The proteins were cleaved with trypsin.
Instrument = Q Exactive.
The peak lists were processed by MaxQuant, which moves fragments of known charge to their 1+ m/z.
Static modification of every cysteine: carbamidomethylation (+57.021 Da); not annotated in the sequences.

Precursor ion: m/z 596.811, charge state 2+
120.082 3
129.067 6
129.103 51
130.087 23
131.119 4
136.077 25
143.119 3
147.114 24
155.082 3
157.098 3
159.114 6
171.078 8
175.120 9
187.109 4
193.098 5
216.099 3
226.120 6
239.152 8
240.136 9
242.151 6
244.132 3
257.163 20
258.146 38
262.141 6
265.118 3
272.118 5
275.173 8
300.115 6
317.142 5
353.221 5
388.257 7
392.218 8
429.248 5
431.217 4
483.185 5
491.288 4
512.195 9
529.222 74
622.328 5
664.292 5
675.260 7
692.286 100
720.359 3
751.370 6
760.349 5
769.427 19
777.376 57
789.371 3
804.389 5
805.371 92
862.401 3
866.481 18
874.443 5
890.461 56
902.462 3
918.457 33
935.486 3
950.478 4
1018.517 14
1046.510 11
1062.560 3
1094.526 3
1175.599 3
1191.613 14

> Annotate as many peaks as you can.
147.114 [y1 +K], 275.173 [y2 +Q], 388.257 [y3 +I], 317.142 [b2 +RC], 529.222 [b4 +PD], 265.118 [b4(2+)], 692.286 [b5 +Y], 805.371 [b6 +I], 918.457 [b7 +I], 1046.510 [b8 +Q], 129.103 [y1-H2O], 130.087 [y1-NH3], 257.163 [y2-H2O], 258.146 [y2-NH3], 1018.517 [y8-H2O], 300.115 [b2-NH3], 512.195 [b4-NH3], 675.260 [b5-NH3], 664.292 [a5], 777.376 [a6], 890.461 [a7], 242.151 [internal IQ], 136.077 [Y immonium]

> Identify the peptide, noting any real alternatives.
RCPDYIIQK
Certainty: 0.99